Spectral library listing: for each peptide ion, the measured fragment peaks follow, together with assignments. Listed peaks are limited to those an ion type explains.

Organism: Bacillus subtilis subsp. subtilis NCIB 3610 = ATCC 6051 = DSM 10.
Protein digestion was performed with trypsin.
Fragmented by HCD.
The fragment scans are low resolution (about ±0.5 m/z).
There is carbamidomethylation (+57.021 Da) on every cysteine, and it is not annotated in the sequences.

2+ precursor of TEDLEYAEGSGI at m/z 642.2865
203.12	40	a2
231.18	42	b2
258.16	22	y3-18
276.09	23	y3
333.17	32	y4
346.19	100	b3
444.14	29	y5-18
462.14	26	y5
533.12	23	y6
560.22	24	a5
570.17	23	b5-18
588.10	26	b5
Est. probability: 0.99

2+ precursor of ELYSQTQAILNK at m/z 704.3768
215.13	100	a2
243.10	44	b2
261.13	41	y2
374.19	42	y3
487.17	68	y4
493.28	18	b4
558.24	20	y5
603.17	23	b5-18
686.26	43	y6
687.21	19	y6 iso1
695.32	45	precursor-18^2+
787.38	29	y7
1002.60	36	y9
1165.59	24	y10
Est. probability: 0.99